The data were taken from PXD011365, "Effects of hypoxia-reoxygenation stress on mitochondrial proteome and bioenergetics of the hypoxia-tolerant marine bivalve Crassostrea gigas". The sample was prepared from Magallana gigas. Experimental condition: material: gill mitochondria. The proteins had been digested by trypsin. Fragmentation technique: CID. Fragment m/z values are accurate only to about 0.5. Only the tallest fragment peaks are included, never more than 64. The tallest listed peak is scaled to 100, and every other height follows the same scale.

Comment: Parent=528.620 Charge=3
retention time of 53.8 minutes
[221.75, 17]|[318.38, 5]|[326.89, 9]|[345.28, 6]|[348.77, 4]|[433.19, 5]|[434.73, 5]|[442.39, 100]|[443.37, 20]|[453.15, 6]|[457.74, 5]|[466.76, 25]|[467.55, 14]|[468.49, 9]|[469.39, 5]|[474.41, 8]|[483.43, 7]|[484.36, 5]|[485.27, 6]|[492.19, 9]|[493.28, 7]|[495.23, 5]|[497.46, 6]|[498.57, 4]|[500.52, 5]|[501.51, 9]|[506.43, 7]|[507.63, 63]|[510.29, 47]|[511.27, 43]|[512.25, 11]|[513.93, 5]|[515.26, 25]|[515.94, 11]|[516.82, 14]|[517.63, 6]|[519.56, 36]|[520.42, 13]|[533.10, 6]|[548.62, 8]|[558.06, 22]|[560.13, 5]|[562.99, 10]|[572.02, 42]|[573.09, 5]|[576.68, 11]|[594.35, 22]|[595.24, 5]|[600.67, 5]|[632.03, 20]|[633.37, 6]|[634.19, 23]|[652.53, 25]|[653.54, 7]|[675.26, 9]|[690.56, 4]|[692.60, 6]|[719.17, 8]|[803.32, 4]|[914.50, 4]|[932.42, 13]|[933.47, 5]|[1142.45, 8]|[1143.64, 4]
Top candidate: M(+15.99)GLDIEKEPIPGIR (99%)
Modifications: oxidation on M1 | Bonds covered: 11 of 13 | Measured neutral mass: 1582.838 Da | Order not shown by the fragments: G12-R14
Fragment assignments: 442.39 y4+, 572.02 b10++, 519.56 y9++, 652.53 y6+, 515.26 b9++, 466.76 b8++, 634.19 y11++, 443.37 y4+ 13C, 221.75 y4++, 932.42 b8+, 576.68 y10++, 562.99 b10-H2O++, 675.26 b6+, 326.89 y6++, 719.17 y13++, 1142.45 b10+, 653.54 y6+ 13C, 345.28 y3+, 433.19 b4+, 318.38 b3+, 933.47 b8+ 13C, 803.32 b7+, 1143.64 b10+ 13C, 690.56 y12++, 914.50 b8-H2O+